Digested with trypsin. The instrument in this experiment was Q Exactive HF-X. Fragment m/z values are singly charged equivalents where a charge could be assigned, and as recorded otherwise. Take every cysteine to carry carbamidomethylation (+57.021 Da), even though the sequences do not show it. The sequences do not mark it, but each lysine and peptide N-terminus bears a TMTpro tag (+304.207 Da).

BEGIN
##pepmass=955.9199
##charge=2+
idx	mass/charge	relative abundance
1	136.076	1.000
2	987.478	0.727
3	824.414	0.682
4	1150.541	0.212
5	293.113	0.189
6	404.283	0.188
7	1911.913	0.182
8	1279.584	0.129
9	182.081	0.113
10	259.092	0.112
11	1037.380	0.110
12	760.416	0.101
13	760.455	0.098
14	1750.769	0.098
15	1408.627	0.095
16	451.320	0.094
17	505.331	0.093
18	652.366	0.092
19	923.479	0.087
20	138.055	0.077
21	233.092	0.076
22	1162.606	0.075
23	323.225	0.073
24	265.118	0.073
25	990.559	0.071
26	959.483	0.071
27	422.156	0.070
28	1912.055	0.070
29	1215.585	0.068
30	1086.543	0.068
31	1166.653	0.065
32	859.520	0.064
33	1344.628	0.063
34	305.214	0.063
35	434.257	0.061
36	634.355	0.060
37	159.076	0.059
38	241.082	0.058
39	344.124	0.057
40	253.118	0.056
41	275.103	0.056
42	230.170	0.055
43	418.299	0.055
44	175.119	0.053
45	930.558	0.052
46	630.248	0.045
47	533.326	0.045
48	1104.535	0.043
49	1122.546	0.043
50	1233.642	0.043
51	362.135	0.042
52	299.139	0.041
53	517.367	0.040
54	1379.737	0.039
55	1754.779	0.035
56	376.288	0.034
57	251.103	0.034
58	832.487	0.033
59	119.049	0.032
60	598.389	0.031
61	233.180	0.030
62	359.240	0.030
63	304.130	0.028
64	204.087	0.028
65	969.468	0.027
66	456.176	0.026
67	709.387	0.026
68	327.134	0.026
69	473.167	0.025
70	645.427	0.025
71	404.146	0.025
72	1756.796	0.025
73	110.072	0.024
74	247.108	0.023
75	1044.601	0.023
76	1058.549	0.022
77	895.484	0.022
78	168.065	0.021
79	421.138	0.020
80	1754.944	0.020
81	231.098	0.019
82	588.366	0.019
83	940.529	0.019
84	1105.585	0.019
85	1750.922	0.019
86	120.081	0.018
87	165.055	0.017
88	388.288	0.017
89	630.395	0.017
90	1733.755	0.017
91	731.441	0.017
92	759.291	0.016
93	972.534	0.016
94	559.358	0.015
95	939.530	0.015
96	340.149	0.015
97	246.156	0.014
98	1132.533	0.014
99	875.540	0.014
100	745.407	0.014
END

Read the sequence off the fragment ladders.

Precursor m/z 955.9199 at 2+ works out to 1909.825 Da neutral mass.

y fragments, read from the C-terminus, starting with one water and one proton (19.018):
y1 182.081: +163.063 = Y
y2 253.118: +71.037 = A
y3 340.149: +87.031 = S
Going from the last y ion to the whole peptide (MH+): 1570.68 = unidentified residues

b series (read from the N-terminus; start 1.007, a proton):
b1 404.283: +403.276 = V with the terminal +304.21
b2 505.331: +101.048 = T
b3 652.366: +147.035 = M(+15.99)
b4 709.387: +57.021 = G
b5 824.414: +115.027 = D
b6 987.478: +163.064 = Y
b7 1150.541: +163.063 = Y
b8 1279.584: +129.043 = E
b9 1408.627: +129.043 = E

The complement of y 340.149 lies 163.06 from b 1408.627: Y

The peptide VTM(+15.99)GDYYEEYSAY is the match, with a theoretical mass of 1909.825 Da.

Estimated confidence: 0.99
Interpreted peaks: y1 = 182.081 | y2 = 253.118 | y3 = 340.149 | b1 = 404.283 | b2 = 505.331 | b3 = 652.366 | b4 = 709.387 | b5 = 824.414 | b6 = 987.478 | b7 = 1150.541 | b8 = 1279.584 | b9 = 1408.627 | b3-CH4SO = 588.366 | b3-H2O = 634.355 | b5-CH4SO = 760.416 | b6-CH4SO = 923.479 | b6-H2O = 969.468 | b7-CH4SO = 1086.543 | b7-H2O = 1132.533 | b8-CH4SO = 1215.585 | b9-CH4SO = 1344.628 | a1 = 376.288 | a6 = 959.483 | a7 = 1122.546 | internal-SA = 159.076 | internal-EE-CO = 231.098 | internal-YS-H2O = 233.092 | internal-EE-H2O = 241.082 | internal-YS = 251.103 | internal-EE = 259.092 | internal-YE-CO = 265.118 | internal-YE-H2O = 275.103 | internal-YE = 293.113 | internal-YY-CO = 299.139 | internal-YY = 327.134 | internal-YEE-H2O = 404.146 | internal-TM(+15.99)GD = 421.138 | internal-YEE = 422.156 | internal-YYE = 456.176 | imm. Y = 136.076 | tag ion = 305.214